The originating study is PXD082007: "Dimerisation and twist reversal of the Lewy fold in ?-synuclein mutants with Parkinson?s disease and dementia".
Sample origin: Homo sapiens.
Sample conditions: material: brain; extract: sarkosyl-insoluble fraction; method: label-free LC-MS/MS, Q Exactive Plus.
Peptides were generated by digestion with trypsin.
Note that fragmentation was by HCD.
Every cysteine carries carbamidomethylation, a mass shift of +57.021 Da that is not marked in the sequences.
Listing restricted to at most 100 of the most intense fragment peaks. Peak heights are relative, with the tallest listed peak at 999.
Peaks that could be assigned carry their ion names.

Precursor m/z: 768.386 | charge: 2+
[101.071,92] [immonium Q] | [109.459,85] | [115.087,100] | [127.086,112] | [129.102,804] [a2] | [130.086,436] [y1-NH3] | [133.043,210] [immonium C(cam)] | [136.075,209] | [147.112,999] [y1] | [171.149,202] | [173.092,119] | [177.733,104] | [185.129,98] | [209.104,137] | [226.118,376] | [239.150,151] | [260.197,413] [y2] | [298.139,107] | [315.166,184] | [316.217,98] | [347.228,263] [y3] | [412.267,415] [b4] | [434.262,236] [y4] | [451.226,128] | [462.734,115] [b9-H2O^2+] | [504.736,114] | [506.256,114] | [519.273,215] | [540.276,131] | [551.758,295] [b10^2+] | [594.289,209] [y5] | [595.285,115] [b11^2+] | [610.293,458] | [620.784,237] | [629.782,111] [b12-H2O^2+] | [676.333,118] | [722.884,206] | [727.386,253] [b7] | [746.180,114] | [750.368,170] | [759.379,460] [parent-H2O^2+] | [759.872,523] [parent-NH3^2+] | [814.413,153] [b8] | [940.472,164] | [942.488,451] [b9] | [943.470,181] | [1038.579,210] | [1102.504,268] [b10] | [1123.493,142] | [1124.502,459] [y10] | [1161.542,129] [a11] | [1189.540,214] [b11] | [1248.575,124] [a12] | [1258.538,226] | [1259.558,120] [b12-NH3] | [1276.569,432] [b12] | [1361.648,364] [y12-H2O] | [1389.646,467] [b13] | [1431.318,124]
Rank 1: GVVRPSMSQCSSLK - almost certain
Modifications: only the fixed ones
Chemical formula: C62H110N20O21S2
Share of listed intensity explained: 64%
Backbone bonds with an ion: 8 of 13
Protein: IQ motif and SEC7 domain-containing protein 1 (IQSEC1, Q6DN90)
Residues: 881-894
Observed mass: 1534.757 Da
Stretches of unproven order: G1-R4, P5-M7